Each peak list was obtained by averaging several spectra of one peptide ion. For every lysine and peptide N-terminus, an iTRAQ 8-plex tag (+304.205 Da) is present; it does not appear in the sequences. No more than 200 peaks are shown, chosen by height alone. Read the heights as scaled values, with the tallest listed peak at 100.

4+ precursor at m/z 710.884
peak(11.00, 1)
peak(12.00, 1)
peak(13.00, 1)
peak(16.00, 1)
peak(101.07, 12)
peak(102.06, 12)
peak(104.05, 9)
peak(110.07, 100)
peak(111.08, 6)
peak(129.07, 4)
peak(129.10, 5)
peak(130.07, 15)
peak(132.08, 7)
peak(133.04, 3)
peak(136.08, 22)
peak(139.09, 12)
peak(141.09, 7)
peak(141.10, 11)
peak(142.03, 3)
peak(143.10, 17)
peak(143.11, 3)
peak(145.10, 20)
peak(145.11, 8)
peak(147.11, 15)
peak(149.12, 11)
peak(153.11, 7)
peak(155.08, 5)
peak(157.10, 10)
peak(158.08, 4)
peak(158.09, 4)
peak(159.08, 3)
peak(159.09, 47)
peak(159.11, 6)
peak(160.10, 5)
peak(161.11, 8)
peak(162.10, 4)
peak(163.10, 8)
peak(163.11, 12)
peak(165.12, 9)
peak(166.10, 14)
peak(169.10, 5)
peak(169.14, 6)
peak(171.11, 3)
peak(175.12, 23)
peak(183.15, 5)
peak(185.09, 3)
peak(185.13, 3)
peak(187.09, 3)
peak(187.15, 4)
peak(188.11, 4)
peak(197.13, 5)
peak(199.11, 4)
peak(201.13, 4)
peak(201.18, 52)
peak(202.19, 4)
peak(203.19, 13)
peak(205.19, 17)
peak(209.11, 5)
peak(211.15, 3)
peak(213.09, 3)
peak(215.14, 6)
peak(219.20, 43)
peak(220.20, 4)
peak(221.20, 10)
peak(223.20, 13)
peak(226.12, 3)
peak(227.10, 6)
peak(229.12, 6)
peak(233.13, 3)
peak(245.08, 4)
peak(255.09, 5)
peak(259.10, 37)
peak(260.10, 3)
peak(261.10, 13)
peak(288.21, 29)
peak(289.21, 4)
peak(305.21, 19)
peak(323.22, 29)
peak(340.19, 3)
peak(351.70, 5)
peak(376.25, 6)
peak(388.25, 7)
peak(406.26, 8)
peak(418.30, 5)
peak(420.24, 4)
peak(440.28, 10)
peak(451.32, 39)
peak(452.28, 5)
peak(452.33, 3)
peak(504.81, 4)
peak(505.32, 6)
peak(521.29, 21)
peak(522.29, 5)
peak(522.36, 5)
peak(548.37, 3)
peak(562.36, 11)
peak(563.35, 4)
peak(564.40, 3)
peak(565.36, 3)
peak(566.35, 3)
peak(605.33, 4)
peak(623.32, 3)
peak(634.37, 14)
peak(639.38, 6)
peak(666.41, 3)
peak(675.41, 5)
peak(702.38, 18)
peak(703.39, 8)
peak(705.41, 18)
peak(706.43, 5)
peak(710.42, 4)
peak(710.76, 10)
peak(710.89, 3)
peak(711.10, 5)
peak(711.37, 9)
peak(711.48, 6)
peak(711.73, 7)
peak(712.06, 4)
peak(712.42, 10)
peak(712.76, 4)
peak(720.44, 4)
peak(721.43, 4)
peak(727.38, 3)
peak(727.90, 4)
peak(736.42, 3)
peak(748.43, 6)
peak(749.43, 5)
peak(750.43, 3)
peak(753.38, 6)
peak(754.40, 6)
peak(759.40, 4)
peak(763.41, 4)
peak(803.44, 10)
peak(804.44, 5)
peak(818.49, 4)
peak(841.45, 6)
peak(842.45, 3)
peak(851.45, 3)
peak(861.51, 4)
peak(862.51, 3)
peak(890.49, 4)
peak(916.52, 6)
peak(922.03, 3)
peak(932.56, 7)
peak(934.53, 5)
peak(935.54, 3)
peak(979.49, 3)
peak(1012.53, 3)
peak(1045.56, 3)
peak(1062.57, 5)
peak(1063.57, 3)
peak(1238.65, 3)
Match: TDLALDEWDKEITPSTELR (prob. 99%)
PTMs: only the fixed ones
Chemical formula: C111[13C]14H202N30[15N]2O42
Organism: Escherichia coli
Identified fragments: 102.06 imm. E, 158.09 y1-NH3, 159.09 imm. W, 160.10 imm. W iso1, 175.12 y1, 288.21 y2, 289.21 y2 iso1, 305.21 tag ion, 351.70 y6^2, 406.26 b1, 521.29 b2, 522.29 b2 iso1, 605.33 y5, 634.37 b3, 702.38 y6, 703.39 y6 iso1, 705.41 b4, 706.43 b4 iso1, 710.89 parent^4, 803.44 y7, 804.44 y7 iso1, 916.52 y8, 1045.56 y9, 1062.57 b7, 1063.57 b7 iso1

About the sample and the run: The material is from Escherichia coli. Fragmentation: HCD.